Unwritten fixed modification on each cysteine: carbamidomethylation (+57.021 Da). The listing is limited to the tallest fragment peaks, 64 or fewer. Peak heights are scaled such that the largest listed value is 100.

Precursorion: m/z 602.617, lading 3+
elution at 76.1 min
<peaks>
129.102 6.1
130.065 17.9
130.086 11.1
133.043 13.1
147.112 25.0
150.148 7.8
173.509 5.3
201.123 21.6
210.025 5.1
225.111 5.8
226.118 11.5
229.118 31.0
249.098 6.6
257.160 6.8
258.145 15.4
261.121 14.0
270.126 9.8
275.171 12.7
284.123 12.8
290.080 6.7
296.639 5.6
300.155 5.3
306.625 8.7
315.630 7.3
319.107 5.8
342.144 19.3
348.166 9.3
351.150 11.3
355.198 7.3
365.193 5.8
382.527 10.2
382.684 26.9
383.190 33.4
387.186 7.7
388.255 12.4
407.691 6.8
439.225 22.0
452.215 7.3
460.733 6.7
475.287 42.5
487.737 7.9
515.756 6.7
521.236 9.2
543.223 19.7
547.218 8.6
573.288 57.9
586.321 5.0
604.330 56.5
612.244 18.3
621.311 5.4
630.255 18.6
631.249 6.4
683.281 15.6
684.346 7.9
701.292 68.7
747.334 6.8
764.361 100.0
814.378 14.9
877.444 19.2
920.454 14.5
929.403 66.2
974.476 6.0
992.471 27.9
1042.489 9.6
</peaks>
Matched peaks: {"147.112": "y1 +K", "275.171": "y2 +Q", "388.255": "y3 +L", "475.287": "y4 +S", "604.330": "y5 +E", "764.361": "y6 +C", "382.684": "y6++", "877.444": "y7 +L", "439.225": "y7++", "992.471": "y8 +D", "284.123": "b3 +PGE", "383.190": "b4 +V", "543.223": "b5 +C", "630.255": "b6 +S", "701.292": "b7 +A", "814.378": "b8 +L", "929.403": "b9 +D", "1042.489": "b10 +L", "129.102": "y1-H2O", "130.086": "y1-NH3", "257.160": "y2-H2O", "258.145": "y2-NH3", "586.321": "y5-H2O", "747.334": "y6-NH3", "487.737": "y8-H2O++", "612.244": "b6-H2O", "683.281": "b7-H2O", "355.198": "a4", "201.123": "internal-SL", "229.118": "internal-EV", "290.080": "internal-CE", "300.155": "internal-ALD", "319.107": "internal-CSA", "387.186": "internal-SALD", "133.043": "imm. C(cam)"}
Best hit: PGEVCSALDLCESLQK
Chance of being right: 99%
Monoisotopic mass: 1804.8335 Da
Protein: Prosaposin (PSAP, F6YQM5)
Position in protein: 128-143
Taxon: Equus caballus
Order taken from the database: P1-E3

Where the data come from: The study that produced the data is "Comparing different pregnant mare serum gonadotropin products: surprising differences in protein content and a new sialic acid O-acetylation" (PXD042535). The biological material was derived from Equus caballus. The study compares the protein composition and the site-specific N-glycosylation of four commercial pregnant mare serum gonadotropin (equine chorionic gonadotropin) products by proteomics. Each product is one run, analysed for protein identification and glycopeptides. The digesting enzyme was trypsin. Which instrument? Q Exactive.